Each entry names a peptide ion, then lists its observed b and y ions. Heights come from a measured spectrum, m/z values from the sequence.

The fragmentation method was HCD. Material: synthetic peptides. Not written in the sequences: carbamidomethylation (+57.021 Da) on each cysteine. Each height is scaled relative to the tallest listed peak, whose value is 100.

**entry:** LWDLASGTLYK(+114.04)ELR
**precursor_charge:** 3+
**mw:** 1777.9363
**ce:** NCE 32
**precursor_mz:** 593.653
- 175.119 : 20 "y1"
- 288.203 : 24 "y2"
- 300.171 : 34 "b2"
- 330.195 : 3 "y4²⁺"
- 411.727 : 16 "y5²⁺"
- 415.198 : 41 "b3"
- 417.246 : 27 "y3"
- 468.269 : 9 "y6²⁺"
- 518.793 : 4 "y7²⁺"
- 547.304 : 8 "y8²⁺"
- 590.820 : 15 "y9²⁺"
- 599.319 : 6 "b5"
- 626.338 : 18 "y10²⁺"
- 659.383 : 58 "y4"
- 682.880 : 8 "y11²⁺"
- 740.394 : 11 "y12²⁺"
- 822.447 : 100 "y5"
- 833.433 : 5 "y13²⁺"
- 844.420 : 4 "b8"
- 935.531 : 39 "y6"
- 1036.579 : 15 "y7"
- 1093.600 : 42 "y8"
- 1180.632 : 52 "y9"
- 1251.669 : 29 "y10"
- 1364.753 : 5 "y11"
- 1479.780 : 2 "y12"

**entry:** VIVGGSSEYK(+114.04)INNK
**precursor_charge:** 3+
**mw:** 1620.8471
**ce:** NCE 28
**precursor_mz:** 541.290
- 147.113 : 18 "y1"
- 213.160 : 98 "b2"
- 261.156 : 22 "y2"
- 312.228 : 5 "b3"
- 375.199 : 42 "y3"
- 447.246 : 8 "y6²⁺"
- 488.283 : 39 "y4"
- 555.283 : 8 "y8²⁺"
- 598.799 : 13 "y9²⁺"
- 627.310 : 21 "y10²⁺"
- 655.820 : 49 "y11²⁺"
- 705.355 : 100 "y12²⁺"
- 730.421 : 34 "y5"
- 761.897 : 5 "y13²⁺"
- 893.484 : 31 "y6"
- 1022.527 : 11 "y7"
- 1109.559 : 14 "y8"
- 1196.591 : 4 "y9"
- 1253.612 : 4 "y10"
- 1310.634 : 8 "y11"

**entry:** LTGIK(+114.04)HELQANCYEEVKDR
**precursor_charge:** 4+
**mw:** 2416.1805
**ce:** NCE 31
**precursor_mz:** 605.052
- 175.119 : 15 "y1"
- 215.139 : 27 "b2"
- 259.158 : 5 "y4²⁺"
- 272.160 : 3 "b3"
- 290.146 : 8 "y2"
- 323.680 : 1 "y5²⁺"
- 382.724 : 2 "b6²⁺"
- 388.201 : 3 "y6²⁺"
- 418.241 : 13 "y3"
- 440.574 : 1 "b11³⁺"
- 447.246 : 6 "b7²⁺"
- 469.733 : 6 "y7²⁺"
- 503.788 : 3 "b8²⁺"
- 517.309 : 14 "y4"
- 548.272 : 1 "b13³⁺"
- 549.748 : 12 "y8²⁺"
- 567.817 : 1 "b9²⁺"
- 597.609 : 6 "y14³⁺"
- 603.336 : 2 "b10²⁺"
- 606.769 : 18 "y9²⁺"
- 634.300 : 3 "b15³⁺"
- 642.288 : 24 "y10²⁺"
- 646.352 : 23 "y5"
- 660.357 : 4 "b11²⁺"
- 678.322 : 20 "y15³⁺"
- 706.317 : 14 "y11²⁺"
- 716.016 : 12 "y16³⁺"
- 735.024 : 100 "y17³⁺"
- 740.372 : 6 "b12²⁺"
- 762.859 : 10 "y12²⁺"
- 768.706 : 71 "y18³⁺"
- 775.394 : 32 "y6"
- 821.904 : 2 "b13²⁺"
- 827.380 : 7 "y13²⁺"
- 893.484 : 4 "b7"
- 895.910 : 18 "y14²⁺"
- 938.458 : 20 "y7"
- 1016.979 : 4 "y15²⁺"
- 1098.488 : 9 "y8"
- 1212.531 : 5 "y9"
- 1283.568 : 4 "y10"

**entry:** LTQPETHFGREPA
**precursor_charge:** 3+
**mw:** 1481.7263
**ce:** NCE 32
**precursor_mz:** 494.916
- 187.108 : 10 "y2"
- 215.139 : 11 "b2"
- 407.204 : 13 "y7²⁺"
- 457.728 : 18 "y8²⁺"
- 472.251 : 1 "y4"
- 522.249 : 7 "y9²⁺"
- 529.273 : 20 "y5"
- 570.775 : 100 "y10²⁺"
- 634.805 : 1 "y11²⁺"
- 676.341 : 28 "y6"
- 685.328 : 9 "y12²⁺"
- 813.400 : 11 "y7"
- 914.448 : 10 "y8"
- 1043.490 : 4 "y9"
- 1140.543 : 14 "y10"

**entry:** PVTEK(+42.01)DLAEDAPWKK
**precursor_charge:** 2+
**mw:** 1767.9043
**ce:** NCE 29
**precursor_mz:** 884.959
- 147.113 : 21 "y1"
- 197.128 : 69 "b2"
- 275.208 : 36 "y2"
- 298.176 : 47 "b3"
- 427.219 : 30 "b4"
- 461.287 : 5 "y3"
- 558.340 : 100 "y4"
- 597.324 : 20 "b5"
- 629.377 : 86 "y5"
- 671.854 : 18 "y11²⁺"
- 712.351 : 52 "b6"
- 736.375 : 11 "y12²⁺"
- 744.404 : 29 "y6"
- 786.899 : 70 "y13²⁺"
- 825.435 : 25 "b7"
- 836.433 : 11 "y14²⁺"
- 873.446 : 34 "y7"
- 896.472 : 18 "b8"
- 944.484 : 61 "y8"
- 1025.515 : 5 "b9"
- 1057.568 : 44 "y9"
- 1140.542 : 24 "b10"
- 1172.595 : 64 "y10"
- 1211.579 : 15 "b11"
- 1342.700 : 38 "y11"
- 1471.743 : 21 "y12"
- 1572.790 : 36 "y13"

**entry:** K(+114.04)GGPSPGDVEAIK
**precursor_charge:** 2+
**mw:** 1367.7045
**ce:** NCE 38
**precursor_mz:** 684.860
- 147.113 : 53 "y1"
- 260.197 : 24 "y2"
- 300.167 : 46 "b2"
- 331.234 : 28 "y3"
- 357.188 : 47 "b3"
- 405.691 : 8 "b8²⁺"
- 414.727 : 9 "y8²⁺"
- 455.225 : 5 "b9²⁺"
- 460.277 : 25 "y4"
- 519.746 : 3 "b10²⁺"
- 541.273 : 36 "b5"
- 555.265 : 2 "b11²⁺"
- 559.345 : 31 "y5"
- 674.372 : 7 "y6"
- 695.347 : 3 "b7"
- 731.393 : 13 "y7"
- 810.374 : 36 "b8"
- 828.446 : 100 "y8"
- 909.442 : 14 "b9"
- 915.478 : 20 "y9"
- 1012.531 : 35 "y10"
- 1038.485 : 8 "b10"
- 1069.552 : 32 "y11"
- 1109.522 : 14 "b11"
- 1126.574 : 37 "y12"
- 1222.606 : 3 "b12"

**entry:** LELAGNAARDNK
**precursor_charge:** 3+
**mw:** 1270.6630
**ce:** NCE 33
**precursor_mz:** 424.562
- 147.113 : 100 "y1"
- 243.134 : 58 "b2"
- 261.156 : 89 "y2"
- 337.683 : 11 "y6²⁺"
- 394.704 : 16 "y7²⁺"
- 423.215 : 39 "y8²⁺"
- 458.733 : 87 "y9²⁺"
- 532.284 : 16 "y4"
- 579.797 : 26 "y11²⁺"
- 603.321 : 53 "y5"
- 674.358 : 61 "y6"
- 788.401 : 39 "y7"
- 845.422 : 82 "y8"
- 916.460 : 74 "y9"

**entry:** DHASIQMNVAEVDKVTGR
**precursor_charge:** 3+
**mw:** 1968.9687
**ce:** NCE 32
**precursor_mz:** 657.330
- 175.119 : 10 "y1"
- 232.140 : 3 "y2"
- 253.093 : 100 "b2"
- 280.679 : 5 "y5²⁺"
- 324.130 : 47 "b3"
- 326.656 : 3 "b6²⁺"
- 333.188 : 19 "y3"
- 387.727 : 8 "y7²⁺"
- 392.176 : 2 "b7²⁺"
- 411.162 : 18 "b4"
- 432.257 : 19 "y4"
- 449.198 : 11 "b8²⁺"
- 452.248 : 8 "y8²⁺"
- 487.767 : 19 "y9²⁺"
- 498.732 : 16 "b9²⁺"
- 524.246 : 13 "b5"
- 537.301 : 2 "y10²⁺"
- 560.352 : 31 "y5"
- 594.323 : 8 "y11²⁺"
- 648.306 : 11 "b12²⁺"
- 652.305 : 37 "b6"
- 659.843 : 10 "y12²⁺"
- 675.378 : 35 "y6"
- 723.872 : 13 "y13²⁺"
- 774.447 : 29 "y7"
- 780.414 : 11 "y14²⁺"
- 783.345 : 23 "b7"
- 823.930 : 23 "y15²⁺"
- 859.449 : 26 "y16²⁺"
- 897.388 : 27 "b8"
- 903.489 : 47 "y8"
- 974.527 : 71 "y9"
- 996.457 : 10 "b9"
- 1067.494 : 3 "b10"
- 1073.595 : 16 "y10"
- 1187.638 : 19 "y11"
- 1318.678 : 10 "y12"

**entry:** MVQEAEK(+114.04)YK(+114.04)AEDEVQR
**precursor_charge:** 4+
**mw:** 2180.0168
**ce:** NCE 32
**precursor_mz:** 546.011
- 175.119 : 25 "y1"
- 201.627 : 4 "y3²⁺"
- 231.116 : 33 "b2"
- 303.178 : 61 "y2"
- 359.175 : 18 "b3"
- 402.246 : 67 "y3"
- 488.217 : 14 "b4"
- 531.289 : 53 "y4"
- 544.770 : 31 "y8²⁺"
- 559.254 : 11 "b5"
- 626.302 : 36 "y9²⁺"
- 626.956 : 3 "b14³⁺"
- 646.315 : 87 "y5"
- 688.297 : 6 "b6"
- 747.371 : 22 "y10²⁺"
- 775.358 : 55 "y6"
- 811.892 : 6 "y11²⁺"
- 846.395 : 100 "y7"
- 847.411 : 44 "y12²⁺"
- 911.932 : 8 "y13²⁺"
- 1088.533 : 17 "y8"
- 1251.596 : 8 "y9"

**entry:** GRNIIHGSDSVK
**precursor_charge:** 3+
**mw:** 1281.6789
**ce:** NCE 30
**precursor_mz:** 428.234
- 147.113 : 52 "y1"
- 246.181 : 6 "y2"
- 328.173 : 20 "b3"
- 333.213 : 20 "y3"
- 346.204 : 44 "b6²⁺"
- 365.180 : 42 "y7²⁺"
- 374.714 : 19 "b7²⁺"
- 418.230 : 12 "b8²⁺"
- 421.722 : 5 "y8²⁺"
- 441.257 : 64 "b4"
- 475.744 : 93 "b9²⁺"
- 519.260 : 71 "b10²⁺"
- 535.272 : 13 "y5"
- 554.341 : 100 "b5"
- 568.794 : 9 "b11²⁺"
- 592.294 : 64 "y6"
- 691.400 : 13 "b6"
- 729.353 : 36 "y7"

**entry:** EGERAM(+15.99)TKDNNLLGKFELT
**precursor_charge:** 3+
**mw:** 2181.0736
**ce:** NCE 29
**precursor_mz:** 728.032
- 120.066 : 88 "y1"
- 233.150 : 82 "y2"
- 362.192 : 6 "y3"
- 460.219 : 6 "b8²⁺"
- 472.215 : 24 "b4"
- 517.732 : 41 "b9²⁺"
- 543.252 : 18 "b5"
- 574.754 : 47 "b10²⁺"
- 631.775 : 53 "b11²⁺"
- 637.356 : 12 "y5"
- 690.288 : 35 "b6"
- 694.377 : 100 "y6"
- 696.380 : 6 "y12²⁺"
- 744.859 : 65 "b13²⁺"
- 773.370 : 47 "b14²⁺"
- 791.335 : 29 "b7"
- 807.461 : 88 "y7"
- 837.417 : 59 "b15²⁺"
- 910.952 : 29 "b16²⁺"
- 919.430 : 12 "b8"
- 975.473 : 65 "b17²⁺"
- 1032.015 : 29 "b18²⁺"
- 1034.457 : 12 "b9"
- 1148.631 : 6 "y10"
- 1263.658 : 6 "y11"

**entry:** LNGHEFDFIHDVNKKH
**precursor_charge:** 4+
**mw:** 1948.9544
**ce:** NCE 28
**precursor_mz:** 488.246
- 156.077 : 66 "y1"
- 228.134 : 5 "b2"
- 276.132 : 2 "b5²⁺"
- 284.172 : 3 "y2"
- 293.159 : 2 "y7³⁺"
- 313.193 : 4 "y5²⁺"
- 370.706 : 3 "y6²⁺"
- 379.877 : 4 "y9³⁺"
- 407.180 : 2 "b7²⁺"
- 412.267 : 2 "y3"
- 422.215 : 1 "b4"
- 439.236 : 28 "y7²⁺"
- 495.778 : 8 "y8²⁺"
- 526.310 : 4 "y4"
- 551.257 : 1 "b5"
- 555.943 : 19 "y13³⁺"
- 556.271 : 20 "b14³⁺"
- 569.312 : 12 "y9²⁺"
- 574.950 : 32 "y14³⁺"
- 598.969 : 3 "b15³⁺"
- 612.964 : 100 "y15³⁺"
- 625.378 : 7 "y5"
- 626.825 : 7 "y10²⁺"
- 663.299 : 3 "b11²⁺"
- 740.405 : 10 "y6"
- 764.881 : 11 "y12²⁺"
- 769.855 : 2 "b13²⁺"
- 813.353 : 2 "b7"
- 833.410 : 5 "y13²⁺"
- 833.902 : 3 "b14²⁺"
- 877.464 : 5 "y7"
- 960.421 : 7 "b8"

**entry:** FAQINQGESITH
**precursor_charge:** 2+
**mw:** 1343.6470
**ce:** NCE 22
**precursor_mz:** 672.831
- 156.077 : 8 "y1"
- 219.113 : 14 "b2"
- 257.124 : 12 "y2"
- 347.171 : 71 "b3"
- 370.208 : 6 "y3"
- 443.207 : 2 "y8²⁺"
- 457.241 : 20 "y4"
- 460.255 : 27 "b4"
- 499.749 : 1 "y9²⁺"
- 563.778 : 67 "y10²⁺"
- 574.298 : 12 "b5"
- 586.283 : 6 "y5"
- 599.297 : 16 "y11²⁺"
- 643.305 : 51 "y6"
- 702.357 : 14 "b6"
- 759.378 : 2 "b7"
- 771.363 : 19 "y7"
- 885.406 : 100 "y8"
- 888.421 : 7 "b8"
- 975.453 : 2 "b9"
- 998.490 : 61 "y9"
- 1088.537 : 2 "b10"
- 1126.549 : 11 "y10"
- 1189.585 : 3 "b11"
- 1197.586 : 1 "y11"

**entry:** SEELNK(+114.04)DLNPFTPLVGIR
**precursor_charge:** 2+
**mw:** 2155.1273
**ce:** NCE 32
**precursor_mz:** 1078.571
- 175.119 : 6 "y1"
- 217.082 : 9 "b2"
- 345.224 : 14 "y3"
- 346.124 : 12 "b3"
- 444.293 : 5 "y4"
- 459.209 : 5 "b4"
- 557.377 : 1 "y5"
- 573.251 : 4 "b5"
- 654.430 : 45 "y6"
- 755.477 : 11 "y7"
- 792.449 : 2 "y13²⁺"
- 815.389 : 7 "b6"
- 849.470 : 1 "y14²⁺"
- 902.546 : 6 "y8"
- 930.416 : 5 "b7"
- 999.599 : 100 "y9"
- 1043.500 : 5 "b8"
- 1113.641 : 38 "y10"
- 1157.543 : 4 "b9"
- 1226.726 : 20 "y11"
- 1341.753 : 28 "y12"
- 1401.664 : 2 "b11"
- 1502.712 : 1 "b12"
- 1583.890 : 7 "y13"
- 1697.933 : 5 "y14"